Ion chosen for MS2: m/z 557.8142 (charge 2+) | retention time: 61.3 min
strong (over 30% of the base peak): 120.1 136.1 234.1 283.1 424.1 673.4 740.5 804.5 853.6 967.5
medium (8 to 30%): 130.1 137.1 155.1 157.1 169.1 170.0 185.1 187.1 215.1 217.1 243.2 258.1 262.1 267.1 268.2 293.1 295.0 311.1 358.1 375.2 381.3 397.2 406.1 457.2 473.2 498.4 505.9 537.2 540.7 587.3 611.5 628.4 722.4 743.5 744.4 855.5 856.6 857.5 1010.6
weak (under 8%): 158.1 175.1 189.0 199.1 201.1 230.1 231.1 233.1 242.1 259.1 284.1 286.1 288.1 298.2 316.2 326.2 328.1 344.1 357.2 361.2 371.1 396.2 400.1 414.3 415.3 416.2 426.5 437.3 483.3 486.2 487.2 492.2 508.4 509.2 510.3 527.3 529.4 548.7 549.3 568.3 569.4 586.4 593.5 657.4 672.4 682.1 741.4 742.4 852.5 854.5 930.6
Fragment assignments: 155.1 y1; 268.2 y2; 397.2 y3; 498.4 y4; 611.5 y5; 740.5 y6; 853.6 y7; 262.1 b2; 375.2 b3; 593.5 y5-H2O; 357.2 b3-H2O; 486.2 b4-H2O; 234.1 a2; 120.1 immonium F; 741.4 y6+i; 854.5 y7+i
Interpretation: NFLELTELK[Label:13C(6)15N(2)] - 99%
PTMs: a heavy SILAC label on K9; Precursor mass error: -2.0 ppm; Intensity explained: 27%; Organism: Homo sapiens

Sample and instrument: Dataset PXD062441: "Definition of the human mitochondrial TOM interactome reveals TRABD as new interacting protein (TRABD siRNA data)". The sample was prepared from Homo sapiens. Experimental condition: strain: HEK293 Flp-In T-REx; material: whole cell lysate; medium: SILAC DMEM high glucose with 10% dialyzed FBS; time: 72 h after siRNA transfection; silac mix: TRABD siRNA versus non-targeting siRNA. Protease: trypsin. For these measurements the instrument was Orbitrap Ascend and fragmentation was done by HCD. Fragment m/z values are accurate only to about 0.5.